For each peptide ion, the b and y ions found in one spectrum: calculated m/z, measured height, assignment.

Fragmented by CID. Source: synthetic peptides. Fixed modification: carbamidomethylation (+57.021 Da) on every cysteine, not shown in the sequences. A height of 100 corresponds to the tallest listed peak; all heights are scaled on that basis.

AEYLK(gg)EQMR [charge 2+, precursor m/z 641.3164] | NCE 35
201.0870 = 5 [b2]
306.1594 = 9 [y2]
364.1503 = 19 [b3]
403.2029 = 5 [y5++]
434.2180 = 16 [y3]
459.7449 = 11 [y6++]
477.2344 = 8 [b4]
541.2766 = 100 [y7++]
563.2606 = 46 [y4]
605.7979 = 5 [y8++]
719.3723 = 18 [b5]
805.3985 = 50 [y5]
848.4149 = 8 [b6]
918.4825 = 20 [y6]
976.4734 = 9 [b7]
1081.5459 = 11 [y7]
1107.5139 = 11 [b8]

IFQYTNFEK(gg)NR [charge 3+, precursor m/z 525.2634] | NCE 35
175.1190 = 1 [y1]
261.1598 = 17 [b2]
289.1619 = 3 [y2]
330.6748 = 1 [y4++]
389.2183 = 7 [b3]
404.2090 = 5 [y5++]
461.2305 = 5 [y6++]
511.7543 = 10 [y7++]
531.2997 = 4 [y3]
552.2817 = 3 [b4]
593.2860 = 37 [y8++]
643.3142 = 2 [b9++]
653.3293 = 2 [b5]
657.3153 = 100 [y9++]
660.3423 = 5 [y4]
700.3357 = 2 [b10++]
730.8495 = 44 [y10++]
767.3723 = 2 [b6]
807.4108 = 3 [y5]
921.4537 = 3 [y6]
1022.5014 = 1 [y7]

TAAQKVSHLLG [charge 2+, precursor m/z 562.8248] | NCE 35
173.0921 = 8 [b2]
189.1234 = 3 [y2]
244.1292 = 7 [b3]
250.6450 = 2 [b5++]
302.2074 = 3 [y3]
372.1878 = 8 [b4]
377.2345 = 1 [y7++]
412.2247 = 7 [b8++]
439.2664 = 19 [y4]
441.2638 = 3 [y8++]
468.7667 = 70 [b9++]
476.7823 = 26 [y9++]
500.2827 = 5 [b5]
512.3009 = 7 [y10++]
525.3087 = 100 [b10++]
526.2984 = 38 [y5]
599.3511 = 8 [b6]
625.3668 = 6 [y6]
686.3832 = 9 [b7]
753.4617 = 8 [y7]
823.4421 = 9 [b8]
881.5203 = 4 [y8]
936.5261 = 8 [b9]
952.5574 = 6 [y9]

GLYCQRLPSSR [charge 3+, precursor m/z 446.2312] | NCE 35
171.1128 = 5 [b2]
175.1190 = 3 [y1]
223.6215 = 3 [y4++]
334.1761 = 3 [b3]
349.1830 = 2 [y3]
358.2141 = 3 [y6++]
389.6869 = 50 [b6++]
422.2434 = 9 [y7++]
494.2068 = 2 [b4]
502.2587 = 16 [y8++]
559.3198 = 2 [y5]
583.7904 = 100 [y9++]
778.3665 = 2 [b6]

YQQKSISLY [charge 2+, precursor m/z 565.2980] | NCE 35
182.0812 = 30 [y1]
274.6450 = 14 [b4++]
292.1292 = 56 [b2]
295.1652 = 25 [y2]
374.7030 = 1 [b6++]
382.1973 = 18 [y3]
418.2191 = 9 [b7++]
420.1878 = 16 [b3]
474.7611 = 59 [b8++]
483.7664 = 15 [y8++]
495.2813 = 3 [y4]
548.2827 = 38 [b4]
582.3134 = 4 [y5]
635.3148 = 6 [b5]
710.4083 = 32 [y6]
748.3988 = 48 [b6]
835.4308 = 51 [b7]
838.4669 = 100 [y7]
948.5149 = 68 [b8]
966.5255 = 2 [y8]

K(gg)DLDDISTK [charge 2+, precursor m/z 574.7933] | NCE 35
248.1605 = 11 [y2]
282.1554 = 6 [y5++]
335.1925 = 43 [y3]
339.6689 = 9 [y6++]
358.1721 = 29 [b2]
396.2109 = 1 [y7++]
448.2766 = 77 [y4]
451.2167 = 1 [b7++]
453.7244 = 2 [y8++]
471.2562 = 23 [b3]
563.3035 = 33 [y5]
586.2831 = 13 [b4]
678.3304 = 45 [y6]
701.3101 = 50 [b5]
791.4146 = 100 [y7]
814.3941 = 31 [b6]
901.4261 = 10 [b7]
906.4415 = 31 [y8]
1002.4738 = 11 [b8]

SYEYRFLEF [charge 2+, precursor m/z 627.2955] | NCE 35
251.1026 = 16 [b2]
295.1288 = 16 [y2]
380.1452 = 10 [b3]
408.2129 = 3 [y3]
480.2347 = 8 [b7++]
502.2478 = 7 [y7++]
543.2086 = 8 [b4]
544.7560 = 100 [b8++]
555.2813 = 11 [y4]
583.7795 = 2 [y8++]
699.3097 = 21 [b5]
711.3824 = 12 [y5]
846.3781 = 10 [b6]
874.4457 = 28 [y6]
959.4622 = 84 [b7]
1003.4883 = 41 [y7]
1088.5048 = 62 [b8]

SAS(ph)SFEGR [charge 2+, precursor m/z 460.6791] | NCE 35
159.0764 = 38 [b2]
175.1190 = 11 [y1]
232.1404 = 39 [y2]
254.6293 = 3 [y4++]
298.1454 = 3 [y5++]
326.0748 = 13 [b3]
361.1830 = 41 [y3]
381.6445 = 9 [y6++]
413.1068 = 12 [b4]
417.1631 = 13 [y7++]
508.2514 = 41 [y4]
560.1752 = 9 [b5]
595.2834 = 44 [y5]
689.2178 = 7 [b6]
746.2393 = 4 [b7]
762.2818 = 100 [y6]
833.3189 = 1 [y7]

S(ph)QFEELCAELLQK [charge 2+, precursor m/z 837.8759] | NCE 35
275.1714 = 14 [y2]
296.0642 = 8 [b2]
388.2554 = 40 [y3]
431.2286 = 5 [y7++]
443.1326 = 29 [b3]
487.7706 = 3 [y8++]
501.3395 = 60 [y4]
552.2919 = 8 [y9++]
572.1752 = 22 [b4]
630.3821 = 47 [y5]
690.3474 = 35 [y11++]
701.4192 = 77 [y6]
754.3767 = 11 [y12++]
814.3019 = 30 [b6]
861.4499 = 100 [y7]
974.3325 = 96 [b7]
1045.3696 = 9 [b8]
1103.5765 = 75 [y9]
1174.4122 = 19 [b9]
1232.6191 = 63 [y10]
1287.4963 = 13 [b10]
1379.6875 = 27 [y11]
1400.5803 = 15 [b11]
1528.6389 = 26 [b12]

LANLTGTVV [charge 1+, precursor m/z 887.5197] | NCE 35
412.2554 = 1 [b4]
476.2715 = 3 [y5]
513.3031 = 6 [b5]
570.3246 = 2 [b6]
589.3555 = 3 [y6]
671.3723 = 9 [b7]
703.3985 = 3 [y7]
770.4407 = 100 [b8]
774.4356 = 1 [y8]